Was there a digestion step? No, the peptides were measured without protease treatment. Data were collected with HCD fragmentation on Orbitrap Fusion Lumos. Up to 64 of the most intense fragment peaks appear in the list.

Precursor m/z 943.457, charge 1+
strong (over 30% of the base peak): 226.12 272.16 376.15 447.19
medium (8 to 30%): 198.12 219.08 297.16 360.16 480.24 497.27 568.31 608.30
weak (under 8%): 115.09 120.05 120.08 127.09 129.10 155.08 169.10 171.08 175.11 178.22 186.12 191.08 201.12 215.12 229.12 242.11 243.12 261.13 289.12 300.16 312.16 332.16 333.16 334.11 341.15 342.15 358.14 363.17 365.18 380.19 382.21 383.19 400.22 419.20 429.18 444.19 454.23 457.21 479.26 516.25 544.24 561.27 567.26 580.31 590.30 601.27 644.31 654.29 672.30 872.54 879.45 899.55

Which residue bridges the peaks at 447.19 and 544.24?
The match is proline (P): gap 97.05, residue mass 97.05.

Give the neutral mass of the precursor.
Evaluating 1 × (m/z − 1.00728) gives 942.450 Da.

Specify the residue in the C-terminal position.
V, that is, valine.

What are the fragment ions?
| m/z | ion |
|---|---|
| 127.09 | int PG-28 |
| 155.08 | int PG |
| 169.10 | int AP |
| 175.11 | y(2) |
| 191.08 | int M(+15.99)A-28 |
| 198.12 | int PQ-28 |
| 201.12 | a(2) |
| 219.08 | int M(+15.99)A |
| 226.12 | int PQ |
| 229.12 | b(2) |
| 261.13 | int LM(+15.99) |
| 272.16 | y(3) |
| 297.16 | int APQ |
| 312.16 | b(3)-64 |
| 332.16 | int LM(+15.99)A |
| 376.15 | b(3) |
| 380.19 | int PQPG |
| 382.21 | y(4)-18 |
| 383.19 | y(4)-17 |
| 400.22 | y(4) |
| 419.20 | a(4) |
| 429.18 | b(4)-18 |
| 444.19 | int M(+15.99)APQ |
| 447.19 | b(4) |
| 480.24 | y(5)-17 |
| 497.27 | y(5) |
| 516.25 | a(5) |
| 544.24 | b(5) |
| 568.31 | y(6) |
| 608.30 | b(6)-64 |
| 644.31 | a(6) |
| 654.29 | b(6)-18 |
| 672.30 | b(6) |
| 879.45 | prec-64 |

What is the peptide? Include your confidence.
DLM(+15.99)APQPGV
Reliability: firm, 99%

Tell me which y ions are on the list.
y2, y3, y4, y5 and y6.

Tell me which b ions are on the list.
b2, b3, b4, b5 and b6.